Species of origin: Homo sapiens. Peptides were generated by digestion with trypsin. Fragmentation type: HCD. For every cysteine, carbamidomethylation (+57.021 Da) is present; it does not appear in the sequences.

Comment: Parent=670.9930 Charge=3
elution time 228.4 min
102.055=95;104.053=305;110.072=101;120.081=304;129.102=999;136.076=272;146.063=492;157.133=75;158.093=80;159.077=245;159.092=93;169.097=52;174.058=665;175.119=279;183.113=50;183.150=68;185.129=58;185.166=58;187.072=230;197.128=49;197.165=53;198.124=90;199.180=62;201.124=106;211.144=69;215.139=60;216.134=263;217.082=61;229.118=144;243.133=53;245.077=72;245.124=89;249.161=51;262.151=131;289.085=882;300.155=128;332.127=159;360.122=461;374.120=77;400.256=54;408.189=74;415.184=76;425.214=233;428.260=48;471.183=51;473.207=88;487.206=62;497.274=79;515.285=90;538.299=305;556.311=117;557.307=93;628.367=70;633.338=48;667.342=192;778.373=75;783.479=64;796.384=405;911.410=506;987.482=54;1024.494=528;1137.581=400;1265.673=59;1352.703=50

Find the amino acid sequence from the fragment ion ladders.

For the precursor at m/z 670.9930 in charge state 3+, the neutral mass is 2009.957 Da.

y series, reading in from the C-terminus, initial value water plus a proton (19.018):
y1 175.119: +156.101 = R
y2 262.151: +87.032 = S
y3 425.214: +163.063 = Y
y4 538.299: +113.085 = L/I
y5 667.342: +129.043 = E
y6 796.384: +129.042 = E
y7 911.410: +115.026 = D
y8 1024.494: +113.084 = L/I
y9 1137.581: +113.087 = L/I
y10 1265.673: +128.092 = K
y11 1352.703: +87.030 = S
MH+ - last y ion: 658.26 = unidentified residues

b series read N-terminus first; origin at a proton (1.007):
b1 174.058: +173.051 = M with the terminal +42.01
b2 289.085: +115.027 = D
b3 360.122: +71.037 = A
b4 473.207: +113.085 = L/I
b? 987.482: +514.275 = unidentified residues

From b 473.207, y 1352.703 and the neutral mass: 186.06 = a gap (could be W, or A + D, or E + G, in either order)

These steps get as far as [Acetyl]-MDAL(186.06 Da)SKLLDEELYSR, leaving the gaps open. L stands for leucine or isoleucine, which have the same mass.

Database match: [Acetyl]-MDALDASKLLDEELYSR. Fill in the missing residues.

186.06 = DA (calculated 186.064)
The whole peptide comes to 2009.962 Da, against 2009.957 measured.

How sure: 0.99
Marked peaks: 289.085 = b2, 174.058 = b1, 1024.494 = y8, 911.410 = y7, 146.063 = a1, 360.122 = b3, 796.384 = y6, 1137.581 = y9, 538.299 = y4, 104.053 = Imm-M, 175.119 = y1, 136.076 = Imm-Y, 216.134 = int SK, 159.077 = int AS, 425.214 = y3, 187.072 = int DA, 667.342 = y5, 332.127 = a3, 229.118 = int LD, 262.151 = y2, 300.155 = int DAL, 201.124 = int LD-CO, 102.055 = Imm-E, 198.124 = int SK-H2O, 245.124 = y2-NH3, 473.207 = b4, 158.093 = y1-NH3, 374.120 = int DEE, 415.184 = int DALD, 157.133 = int AL-CO, 778.373 = y6-H2O, 408.189 = y3-NH3, 245.077 = int DE, 487.206 = int LDEE, 217.082 = int DE-CO, 215.139 = int EL-CO, 1265.673 = y10, 185.129 = int AL, 400.256 = int ASKL, 987.482 = b9, 243.133 = int EL, 1352.703 = y11, 633.338 = y10++